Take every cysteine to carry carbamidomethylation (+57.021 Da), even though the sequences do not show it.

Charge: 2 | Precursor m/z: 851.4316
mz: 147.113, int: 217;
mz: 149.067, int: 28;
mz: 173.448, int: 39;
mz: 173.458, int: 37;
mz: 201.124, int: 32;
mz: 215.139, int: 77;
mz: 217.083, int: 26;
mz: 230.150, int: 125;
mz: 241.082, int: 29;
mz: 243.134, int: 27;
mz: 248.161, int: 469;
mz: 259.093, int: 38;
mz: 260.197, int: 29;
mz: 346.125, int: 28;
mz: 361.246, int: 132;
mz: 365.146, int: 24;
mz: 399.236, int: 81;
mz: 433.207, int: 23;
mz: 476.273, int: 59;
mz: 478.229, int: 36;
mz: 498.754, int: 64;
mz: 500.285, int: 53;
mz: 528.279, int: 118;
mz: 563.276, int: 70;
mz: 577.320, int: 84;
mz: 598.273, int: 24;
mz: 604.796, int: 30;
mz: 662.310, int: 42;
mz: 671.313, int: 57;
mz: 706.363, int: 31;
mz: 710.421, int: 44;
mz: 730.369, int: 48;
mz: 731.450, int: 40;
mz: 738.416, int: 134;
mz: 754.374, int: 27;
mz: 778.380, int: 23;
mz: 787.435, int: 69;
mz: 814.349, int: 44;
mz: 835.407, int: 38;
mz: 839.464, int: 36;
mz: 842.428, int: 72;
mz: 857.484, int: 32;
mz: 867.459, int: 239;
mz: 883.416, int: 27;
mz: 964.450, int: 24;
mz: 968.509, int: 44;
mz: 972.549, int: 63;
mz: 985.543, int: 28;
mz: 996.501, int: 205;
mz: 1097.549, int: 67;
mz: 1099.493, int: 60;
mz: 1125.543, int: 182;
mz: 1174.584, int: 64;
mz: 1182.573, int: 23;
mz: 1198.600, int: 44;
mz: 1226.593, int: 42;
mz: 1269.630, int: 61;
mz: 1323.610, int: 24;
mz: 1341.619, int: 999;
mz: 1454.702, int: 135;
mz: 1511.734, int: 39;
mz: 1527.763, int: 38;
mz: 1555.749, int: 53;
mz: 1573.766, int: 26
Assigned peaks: y1 (147.113); a2 (215.139); internal TD (217.083); y2-H2O (230.150); internal EE-H2O (241.082); b2 (243.134); y2 (248.161); internal EE (259.093); internal ETD (346.125); y3 (361.246); b3 (399.236); y4 (476.273); b8(2+) (498.754); a4 (500.285); b4 (528.279); b9(2+) (563.276); y5 (577.320); internal PLEEE (598.273); b10-H2O(2+) (604.796); b11-H2O(2+) (662.310); b11(2+) (671.313); y6 (706.363); a6 (710.421); y12(2+) (730.369); b6 (738.416); b13(2+) (778.380); y7 (835.407); a7 (839.464); prec-H2O(2+) (842.428); b7 (867.459); y8 (964.450); a8 (968.509); b8 (996.501); a9 (1097.549); b9 (1125.543); y10 (1174.584); a10 (1198.600); b10 (1226.593); b11-H2O (1323.610); b11 (1341.619); b12 (1454.702); a13 (1527.763); b13 (1555.749)
Hits:
1. IEREPLEEETDITK, high, 99%
Mods: none; Formula: C72H120N18O29; Calculated monoisotopic mass: 1700.8469 Da; Mass error: +1.0 ppm; Cleavages seen: 11 of 13; From protein: GTPase Obg (obg, Q8RHS8); Protein positions: 332-345; Protein's organism: Fusobacterium nucleatum

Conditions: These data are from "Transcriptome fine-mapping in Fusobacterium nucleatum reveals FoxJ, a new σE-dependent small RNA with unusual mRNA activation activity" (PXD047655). The analysed material came from Fusobacterium nucleatum subsp. nucleatum ATCC 23726. Sample details: strain: ATCC 23726; material: cells; genome: NZ_CP028109.1. The protease used was trypsin. The mass spectrometer used was Orbitrap Fusion, with HCD as the fragmentation method.